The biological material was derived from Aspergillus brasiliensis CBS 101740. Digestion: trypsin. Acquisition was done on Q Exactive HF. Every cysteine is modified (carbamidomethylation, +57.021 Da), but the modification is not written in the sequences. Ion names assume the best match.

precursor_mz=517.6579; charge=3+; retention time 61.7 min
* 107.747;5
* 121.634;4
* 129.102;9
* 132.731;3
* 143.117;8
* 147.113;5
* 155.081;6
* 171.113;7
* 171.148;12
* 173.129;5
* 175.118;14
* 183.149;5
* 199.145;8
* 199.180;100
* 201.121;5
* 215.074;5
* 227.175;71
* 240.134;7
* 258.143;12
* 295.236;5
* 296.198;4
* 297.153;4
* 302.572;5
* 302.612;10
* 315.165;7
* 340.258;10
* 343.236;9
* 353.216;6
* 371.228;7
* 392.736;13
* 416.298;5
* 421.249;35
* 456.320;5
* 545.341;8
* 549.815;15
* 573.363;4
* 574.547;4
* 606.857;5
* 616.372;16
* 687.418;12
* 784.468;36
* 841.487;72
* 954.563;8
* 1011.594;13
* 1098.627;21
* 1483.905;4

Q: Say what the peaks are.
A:
175.118	y(1)
416.298	y(3)
545.341	y(4)
616.372	y(5)
687.418	y(6)
784.468	y(7)
392.736	y(7)(2+)
841.487	y(8)
421.249	y(8)(2+)
954.563	y(9)
1011.594	y(10)
1098.627	y(11)
549.815	y(11)(2+)
227.175	b(2)
340.258	b(3)
199.180	a(2)
143.117	internal-GI-CO
155.081	internal-GP
171.113	internal-GI
173.129	internal-LS-CO
201.121	internal-LS
240.134	internal-PAA
258.143	internal-LSG
297.153	internal-GPAA
315.165	internal-SGIG
353.216	internal-ELK-H2O
371.228	internal-ELK

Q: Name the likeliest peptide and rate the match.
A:
1. ILLLSGIGPAAELKR 99%

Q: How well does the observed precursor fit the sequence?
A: The deviation from the calculated m/z of 517.6591 is -2.4 ppm.